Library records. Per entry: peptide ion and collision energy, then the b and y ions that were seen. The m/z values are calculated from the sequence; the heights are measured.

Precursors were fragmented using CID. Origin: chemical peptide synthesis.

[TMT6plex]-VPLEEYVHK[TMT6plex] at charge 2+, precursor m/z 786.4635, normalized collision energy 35
329.239	44 "b1"
376.276	16 "y1"
513.335	27 "y2"
517.279	3 "y6^2"
539.375	3 "b3"
612.403	11 "y3"
622.348	40 "y8^2"
668.418	9 "b4"
775.466	11 "y4"
797.461	6 "b5"
904.509	11 "y5"
960.524	11 "b6"
1033.552	5 "y6"
1059.592	15 "b7"
1146.636	2 "y7"
1196.651	7 "b8"
1243.688	100 "y8"

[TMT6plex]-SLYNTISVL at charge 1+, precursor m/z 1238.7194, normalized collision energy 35
430.286	7 "b2"
593.350	16 "b3"
707.393	27 "b4"
808.440	64 "b5"
809.440	4 "y7"
921.524	100 "b6"
922.524	2 "y8"
1008.556	87 "b7"
1107.625	58 "b8"

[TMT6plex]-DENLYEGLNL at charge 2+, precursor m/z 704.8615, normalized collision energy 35
246.145	23 "y2"
345.197	85 "b1"
416.250	27 "y4"
474.240	50 "b2"
545.293	46 "y5"
588.283	27 "b3"
821.440	4 "y7"
864.430	85 "b5"
935.483	31 "y8"
993.473	73 "b6"
1050.494	62 "b7"
1064.526	46 "y9"
1163.578	100 "b8"

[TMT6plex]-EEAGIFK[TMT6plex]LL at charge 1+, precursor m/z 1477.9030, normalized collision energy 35
488.255	4 "b2"
559.292	3 "b3"
602.444	6 "y3"
616.314	8 "b4"
729.398	13 "b5"
749.512	15 "y4"
862.596	3 "y5"
876.466	14 "b6"
919.618	11 "y6"
990.655	15 "y7"
1119.698	18 "y8"
1233.724	100 "b7"
1346.808	80 "b8"

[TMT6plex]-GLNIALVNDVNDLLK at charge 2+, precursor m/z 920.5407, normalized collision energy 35
260.197	2 "y2"
287.192	4 "b1"
373.281	12 "y3"
400.276	10 "b2"
488.308	6 "y4"
514.319	31 "b3"
515.282	8 "y9^2"
571.824	3 "y10^2"
602.351	25 "y5"
627.403	44 "b4"
663.885	1 "y12^2"
698.440	71 "b5"
701.419	35 "y6"
720.906	2 "y13^2"
777.448	4 "y14^2"
811.524	100 "b6"
816.446	18 "y7"
910.592	55 "b7"
930.489	10 "y8"
1024.635	21 "b8"
1029.557	15 "y9"
1139.662	54 "b9"
1142.642	14 "y10"
1213.679	20 "y11"
1238.731	21 "b10"
1326.763	4 "y12"
1352.774	12 "b11"
1440.806	7 "y13"
1467.800	30 "b12"
1553.890	2 "y14"
1580.885	18 "b13"
1693.969	10 "b14"

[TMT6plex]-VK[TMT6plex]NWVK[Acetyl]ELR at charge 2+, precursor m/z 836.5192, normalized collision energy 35
288.203	10 "y2"
329.239	3 "b1"
343.713	3 "y5^2"
417.246	2 "y3"
493.775	4 "y7^2"
543.347	6 "b5^2"
587.351	7 "y4"
628.400	18 "b6^2"
672.404	9 "y8^2"
686.420	8 "y5"
692.921	32 "b7^2"
749.463	100 "b8^2"
800.539	9 "b3"
872.499	6 "y6"
986.542	12 "y7"
1085.687	8 "b5"
1255.793	6 "b6"
1343.800	10 "y8"
1384.835	20 "b7"
1497.919	25 "b8"

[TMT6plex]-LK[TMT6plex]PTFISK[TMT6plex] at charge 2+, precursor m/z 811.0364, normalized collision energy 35
343.254	6 "b1"
376.276	15 "y1"
449.810	2 "b4^2"
463.308	19 "y2"
523.344	3 "b5^2"
576.392	9 "y3"
579.886	4 "b6^2"
623.402	2 "b7^2"
639.913	39 "y7^2"
700.512	75 "b2"
723.460	14 "y4"
824.508	3 "y5"
898.613	4 "b4"
921.561	100 "y6"
1045.681	9 "b5"
1158.765	17 "b6"
1245.797	11 "b7"
1278.819	16 "y7"

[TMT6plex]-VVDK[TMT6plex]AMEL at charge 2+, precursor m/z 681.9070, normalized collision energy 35
329.239	14 "b1"
428.307	7 "b2"
450.800	14 "b4^2"
486.318	25 "b5^2"
517.791	13 "y7^2"
543.334	55 "b3"
551.838	45 "b6^2"
616.360	100 "b7^2"
820.480	52 "y5"
900.592	1 "b4"
935.507	11 "y6"
971.629	1 "b5"
1034.575	21 "y7"

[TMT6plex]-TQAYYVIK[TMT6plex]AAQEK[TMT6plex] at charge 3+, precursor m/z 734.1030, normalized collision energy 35
331.218	10 "b1"
376.276	37 "y1"
459.276	18 "b2"
505.318	24 "y2"
530.314	22 "b3"
566.858	30 "y6^2"
623.400	33 "y7^2"
633.377	31 "y3"
672.934	21 "y8^2"
693.377	28 "b4"
704.414	57 "y4"
713.429	100 "b8^2"
748.948	55 "b9^2"
754.466	24 "y9^2"
775.451	54 "y5"
784.466	57 "b10^2"
835.998	24 "y10^2"
848.495	34 "b11^2"
856.440	27 "b5"
871.516	34 "y11^2"
913.017	64 "b12^2"
935.546	46 "y12^2"
955.509	30 "b6"
1068.593	21 "b7"
1132.709	15 "y6"
1245.793	7 "y7"
1344.861	1 "y8"
1425.851	1 "b8"
1507.925	1 "y9"
1567.925	1 "b10"
1695.983	1 "b11"